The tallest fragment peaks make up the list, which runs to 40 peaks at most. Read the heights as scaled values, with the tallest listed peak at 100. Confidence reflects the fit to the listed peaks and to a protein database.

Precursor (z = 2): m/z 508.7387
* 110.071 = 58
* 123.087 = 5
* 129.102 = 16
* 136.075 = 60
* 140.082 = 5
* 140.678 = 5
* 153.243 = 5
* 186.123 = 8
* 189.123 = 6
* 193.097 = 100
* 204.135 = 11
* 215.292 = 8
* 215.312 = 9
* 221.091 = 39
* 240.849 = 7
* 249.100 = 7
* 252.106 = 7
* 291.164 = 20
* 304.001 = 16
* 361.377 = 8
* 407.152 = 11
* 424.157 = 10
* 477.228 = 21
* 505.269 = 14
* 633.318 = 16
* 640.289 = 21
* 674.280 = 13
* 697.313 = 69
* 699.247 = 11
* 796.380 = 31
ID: GYVGYGESGK
Est. probability: 0.99
Modifications: none
Chemical formula: C45H65N11O16
Theoretical neutral mass: 1015.4611 Da
Error: +1.7 ppm
Explained intensity: 66%
Bond coverage: 6 of 9
Source protein: Outer membrane protein (HCBAA847_1133, A0AAI8QH29)
Taxon: Helicobacter cinaedi
Measured neutral mass: 1015.463 Da
Stretches of unproven order: G1-Y2, G6-E7, G9-K10
Identified fragments: 129.102 [y1-H2O], 136.075 [Y immonium], 186.123 [y2-H2O], 193.097 [a2], 204.135 [y2], 221.091 [b2], 291.164 [y3], 407.152 [internal GYGE], 477.228 [y5], 640.289 [y6], 697.313 [y7], 796.380 [y8]

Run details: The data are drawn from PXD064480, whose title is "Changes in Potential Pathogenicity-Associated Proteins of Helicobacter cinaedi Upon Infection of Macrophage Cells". Taxonomy: Helicobacter cinaedi CCUG 18818 = ATCC BAA-847. Proteome of Helicobacter cinaedi strain BAA-847 was profiled under standard culture conditions and after 24 h infection of M1-type macrophages derived from donor blood, to find proteins linked to pathogenicity and foam cell formation. The digesting enzyme was trypsin. Tandem mass spectra were obtained on Q Exactive HF.